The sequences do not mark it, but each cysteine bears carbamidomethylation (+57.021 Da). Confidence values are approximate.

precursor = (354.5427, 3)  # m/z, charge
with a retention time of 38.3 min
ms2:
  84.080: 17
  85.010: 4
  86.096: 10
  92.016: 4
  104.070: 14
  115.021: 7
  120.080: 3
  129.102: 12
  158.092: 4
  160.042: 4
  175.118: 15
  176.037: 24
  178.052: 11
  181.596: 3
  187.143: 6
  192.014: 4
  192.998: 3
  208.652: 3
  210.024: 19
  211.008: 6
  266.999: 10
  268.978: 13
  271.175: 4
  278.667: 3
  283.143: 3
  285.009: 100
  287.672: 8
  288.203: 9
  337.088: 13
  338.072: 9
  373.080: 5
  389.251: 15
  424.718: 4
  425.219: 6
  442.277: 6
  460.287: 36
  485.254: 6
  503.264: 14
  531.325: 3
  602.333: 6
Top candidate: KLCTVATLR
Certainty: secure, 99%
PTMs: only the fixed ones; Formula: C45H84N14O13S; Monoisotopic mass: 1060.6063 Da; Error: -0.0 ppm; Bonds covered: 5 of 8; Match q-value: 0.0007; Taxon: Homo sapiens; Observed mass: 1060.606 Da; Cleavage: one end was not made by the enzyme
Assigned peaks: 175.118 is y1 | 288.203 is y2 | 389.251 is y3 | 460.287 is y4 | 503.264 is b4 | 602.333 is b5 | 158.092 is y1-NH3 | 271.175 is y2-NH3 | 442.277 is y4-H2O | 485.254 is b4-H2O | 84.080 is immonium K-NH3 | 86.096 is immonium L/I

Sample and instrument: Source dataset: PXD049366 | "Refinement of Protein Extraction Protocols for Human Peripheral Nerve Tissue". The sample comes from Homo sapiens. Recorded for this sample: material: sural nerve tissue, fresh frozen; extract: RIPA buffer then 8 M urea, Bullet Blender; dose: 600 µg tissue. Cleavage enzyme: trypsin. Data were collected with HCD fragmentation on Orbitrap Eclipse.